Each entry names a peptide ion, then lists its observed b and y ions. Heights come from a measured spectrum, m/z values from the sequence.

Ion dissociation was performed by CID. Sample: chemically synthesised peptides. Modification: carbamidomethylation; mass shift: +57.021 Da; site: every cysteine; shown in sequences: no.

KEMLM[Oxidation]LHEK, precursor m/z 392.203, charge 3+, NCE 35
147.113 (6) <y1>
207.111 (4) <y3++>
258.145 (10) <b2>
263.653 (4) <y4++>
276.155 (10) <y2>
325.156 (6) <b5++>
337.171 (8) <y5++>
413.214 (20) <y3>
450.228 (8) <b7++>
459.233 (24) <y7++>
502.269 (12) <b4>
514.749 (100) <b8++>
523.754 (51) <y8++>
526.298 (29) <y4>
649.305 (2) <b5>
673.334 (8) <y5>
786.418 (4) <y6>

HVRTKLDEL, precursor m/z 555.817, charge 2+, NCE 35
237.135 (9) <b2>
261.145 (2) <y2>
311.693 (2) <b5++>
359.703 (15) <y6++>
368.235 (4) <b6++>
376.171 (2) <y3>
393.236 (4) <b3>
425.748 (61) <b7++>
487.287 (4) <y8++>
489.255 (4) <y4>
490.270 (100) <b8++>
494.283 (7) <b4>
617.350 (1) <y5>
622.378 (11) <b5>
718.398 (5) <y6>
735.462 (8) <b6>
850.489 (15) <b7>
874.499 (14) <y7>
973.568 (6) <y8>

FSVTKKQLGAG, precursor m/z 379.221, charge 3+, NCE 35
235.108 (12) <b2>
351.219 (2) <y7++>
401.743 (12) <y8++>
451.277 (90) <y9++>
466.782 (2) <b8++>
495.293 (100) <b9++>
530.811 (6) <b10++>
573.336 (1) <y6>

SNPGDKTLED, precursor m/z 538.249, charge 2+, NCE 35
202.082 (14) <b2>
299.135 (4) <b3>
407.209 (4) <b8++>
437.711 (100) <y8++>
471.183 (4) <b5>
471.730 (39) <b9++>
477.219 (5) <y4>
494.733 (8) <y9++>
605.314 (4) <y5>
700.326 (3) <b7>
720.341 (3) <y6>
777.362 (4) <y7>
813.410 (5) <b8>
874.415 (68) <y8>
942.453 (5) <b9>

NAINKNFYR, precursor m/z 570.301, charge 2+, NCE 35
175.119 (4) <y1>
186.087 (6) <b2>
271.158 (3) <b5++>
299.171 (25) <b3>
300.150 (3) <y4++>
338.182 (10) <y2>
364.198 (2) <y5++>
413.214 (5) <b4>
421.219 (8) <y6++>
477.761 (77) <y7++>
483.246 (1) <b8++>
485.251 (13) <y3>
513.280 (33) <y8++>
541.309 (5) <b5>
599.294 (45) <y4>
655.352 (3) <b6>
727.389 (28) <y5>
802.421 (3) <b7>
841.432 (100) <y6>
954.516 (27) <y7>
965.484 (7) <b8>

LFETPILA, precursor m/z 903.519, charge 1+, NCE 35
261.160 (2) <b2>
390.202 (1) <b3>
413.276 (38) <y4>
491.250 (7) <b4>
514.324 (7) <y5>
588.303 (8) <b5>
643.366 (8) <y6>
701.387 (40) <b6>
790.435 (10) <y7>
814.471 (100) <b7>

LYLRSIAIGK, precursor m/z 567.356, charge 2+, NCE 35
204.134 (32) <y2>
277.155 (5) <b2>
317.218 (18) <y3>
372.740 (2) <y7++>
388.255 (15) <y4>
390.239 (2) <b3>
429.282 (8) <y8++>
494.303 (7) <b9++>
501.340 (3) <y5>
510.814 (14) <y9++>
546.340 (8) <b4>
588.372 (6) <y6>
633.372 (3) <b5>
744.473 (6) <y7>
746.456 (17) <b6>
817.493 (55) <b7>
857.557 (15) <y8>
930.577 (100) <b8>
987.599 (34) <b9>
1020.620 (2) <y9>

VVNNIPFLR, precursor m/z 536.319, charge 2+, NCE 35
175.119 (21) <y1>
199.144 (21) <b2>
288.203 (7) <y2>
313.187 (10) <b3>
427.230 (26) <b4>
435.271 (11) <y3>
437.251 (25) <y7++>
486.785 (33) <y8++>
532.324 (100) <y4>
637.367 (7) <b6>
645.408 (25) <y5>
759.451 (19) <y6>
784.435 (2) <b7>
873.494 (78) <y7>
897.519 (11) <b8>

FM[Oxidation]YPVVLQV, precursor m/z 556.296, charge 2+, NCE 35
246.145 (12) <y2>
295.111 (2) <b2>
359.229 (50) <y3>
458.297 (16) <y4>
654.419 (18) <y6>
753.364 (100) <b6>
817.482 (1) <y7>
866.448 (30) <b7>
994.507 (8) <b8>

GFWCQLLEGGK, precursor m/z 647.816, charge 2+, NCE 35
204.134 (2) <y2>
205.097 (2) <b2>
261.156 (16) <y3>
372.716 (6) <y7++>
390.198 (20) <y4>
391.176 (10) <b3>
452.731 (2) <y8++>
503.282 (19) <y5>
545.771 (100) <y9++>
551.207 (8) <b4>
616.366 (21) <y6>
619.305 (35) <y10++>
679.266 (5) <b5>
744.425 (18) <y7>
792.350 (13) <b6>
904.456 (32) <y8>
905.434 (29) <b7>
1034.476 (24) <b8>
1090.535 (10) <y9>
1091.498 (10) <b9>
1148.519 (9) <b10>

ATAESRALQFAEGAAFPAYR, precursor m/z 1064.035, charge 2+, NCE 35
338.182 (1) <y2>
373.172 (2) <b4>
409.219 (2) <y3>
460.204 (1) <b5>
506.272 (14) <y4>
538.280 (3) <b10++>
573.799 (2) <b11++>
600.296 (2) <y11++>
616.305 (8) <b6>
638.320 (2) <b12++>
653.341 (8) <y5>
664.325 (2) <y12++>
666.831 (3) <b13++>
687.342 (4) <b7>
702.349 (4) <b14++>
720.867 (5) <y13++>
724.378 (6) <y6>
737.868 (4) <b15++>
756.386 (4) <y14++>
795.415 (9) <y7>
800.426 (7) <b8>
811.402 (4) <b16++>
834.436 (7) <y15++>
852.436 (47) <y8>
859.928 (7) <b17++>
877.952 (100) <y16++>
895.447 (7) <b18++>
928.485 (51) <b9>
942.474 (6) <y17++>
976.979 (5) <b19++>
977.992 (12) <y18++>
981.479 (12) <y9>
1028.516 (8) <y19++>
1052.516 (16) <y10>
1075.553 (2) <b10>
1146.590 (8) <b11>
1199.584 (15) <y11>
1275.633 (31) <b12>
1327.643 (7) <y12>
1332.654 (3) <b13>
1403.691 (4) <b14>
1440.727 (11) <y13>
1474.729 (7) <b15>
1511.764 (19) <y14>
1621.797 (20) <b16>
1754.897 (1) <y16>
1789.887 (2) <b18>
1883.940 (2) <y17>
1952.950 (8) <b19>